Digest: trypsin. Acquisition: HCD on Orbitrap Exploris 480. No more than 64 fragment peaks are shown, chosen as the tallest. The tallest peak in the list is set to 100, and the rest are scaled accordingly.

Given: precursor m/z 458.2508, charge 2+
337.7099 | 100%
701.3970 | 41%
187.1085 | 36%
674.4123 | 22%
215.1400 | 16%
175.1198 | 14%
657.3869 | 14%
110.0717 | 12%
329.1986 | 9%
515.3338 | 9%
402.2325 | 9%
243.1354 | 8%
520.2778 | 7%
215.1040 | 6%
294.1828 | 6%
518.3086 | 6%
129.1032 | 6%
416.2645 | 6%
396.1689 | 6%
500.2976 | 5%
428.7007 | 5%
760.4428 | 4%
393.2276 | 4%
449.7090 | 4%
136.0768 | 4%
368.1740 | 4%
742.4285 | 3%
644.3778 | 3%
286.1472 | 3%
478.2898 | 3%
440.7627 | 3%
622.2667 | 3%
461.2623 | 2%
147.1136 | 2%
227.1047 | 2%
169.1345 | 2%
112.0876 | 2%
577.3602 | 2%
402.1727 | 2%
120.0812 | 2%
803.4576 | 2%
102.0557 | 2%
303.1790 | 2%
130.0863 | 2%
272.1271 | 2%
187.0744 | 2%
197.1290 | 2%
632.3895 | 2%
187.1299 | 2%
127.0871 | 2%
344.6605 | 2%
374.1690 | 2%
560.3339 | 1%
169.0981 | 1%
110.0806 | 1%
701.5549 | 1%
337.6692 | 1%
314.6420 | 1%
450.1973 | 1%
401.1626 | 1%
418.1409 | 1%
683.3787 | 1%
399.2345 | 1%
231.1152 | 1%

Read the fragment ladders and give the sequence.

With a charge of 2+, the precursor at m/z 458.2508 amounts to 914.487 Da as a neutral molecule.

y fragments, read from the C-terminus, starting with one water and one proton (19.018):
y1 175.1198: +156.1020 = R
y2 303.1790: +128.0592 = Q
y3 416.2645: +113.0855 = L/I
y4 515.3338: +99.0693 = V
y5 644.3778: +129.0440 = E
y6 701.3970: +57.0192 = G
Delta (MH+ - last y): 214.10 = maybe D + V; order not shown

b series, N-terminal end first, starting from the mass of a proton (1.007):
b2 215.1040: +214.0967 = maybe D + V; order not shown
b3 272.1271: +57.0231 = G

These steps get as far as [214.0967]GEVLQR, leaving the gaps open. Read L as L or I.

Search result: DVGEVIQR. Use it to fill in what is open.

DV accounts for the 214.0967 gap (calc. 214.095).
Its calculated mass is 914.482 Da, and the precursor gives 914.487.

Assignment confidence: 99%
Ion assignments: 102.0557 -> imm. E; 112.0876 -> imm. R-NH3; 175.1198 -> y1; 187.1085 -> a2; 215.1040 -> b2; 272.1271 -> b3; 303.1790 -> y2; 399.2345 -> y3-NH3; 416.2645 -> y3; 515.3338 -> y4; 644.3778 -> y5; 701.3970 -> y6